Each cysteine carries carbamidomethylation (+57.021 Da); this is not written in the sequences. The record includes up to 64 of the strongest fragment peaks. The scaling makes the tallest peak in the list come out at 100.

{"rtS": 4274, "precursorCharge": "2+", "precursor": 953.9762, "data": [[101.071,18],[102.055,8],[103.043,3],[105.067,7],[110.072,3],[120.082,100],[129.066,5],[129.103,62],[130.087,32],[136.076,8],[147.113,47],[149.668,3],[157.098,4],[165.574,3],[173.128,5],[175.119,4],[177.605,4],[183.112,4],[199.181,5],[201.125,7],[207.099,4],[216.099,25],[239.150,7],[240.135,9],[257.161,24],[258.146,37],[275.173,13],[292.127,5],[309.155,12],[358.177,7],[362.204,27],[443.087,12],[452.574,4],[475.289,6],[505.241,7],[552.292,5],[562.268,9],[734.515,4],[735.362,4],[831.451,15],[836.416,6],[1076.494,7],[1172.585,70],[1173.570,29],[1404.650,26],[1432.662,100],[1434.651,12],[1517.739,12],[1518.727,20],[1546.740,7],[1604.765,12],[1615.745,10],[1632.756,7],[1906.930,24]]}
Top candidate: [-17.0265]-QVFFGIRPEDMELSQK [very high]
Molecular formula: C86H131N21O26S
Bond coverage: 9 of 15
Observed mass: 1905.938 Da
Interpreted peaks: {"101.07": "Imm-Q", "102.06": "Imm-E", "120.08": "Imm-F", "129.10": "y1-H2O", "130.09": "y1-NH3", "147.11": "y1", "173.13": "internal-LS-CO", "183.11": "a2", "201.13": "internal-LS", "216.10": "internal-SQ", "257.16": "y2-H2O", "258.15": "y2-NH3", "275.17": "y2", "358.18": "b3", "362.20": "y3", "475.29": "y4", "505.24": "b4", "562.27": "b5", "735.36": "y6", "831.45": "b7", "1076.49": "y9", "1172.59": "b10", "1432.66": "b12", "1615.75": "b14-NH3", "1632.76": "b14", "1906.93": "prec"}

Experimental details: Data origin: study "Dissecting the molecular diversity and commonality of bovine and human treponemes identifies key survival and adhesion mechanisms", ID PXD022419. The sample: material: cell pellet. Enzymatic digestion was performed using trypsin. What were the spectra measured on? Q Exactive.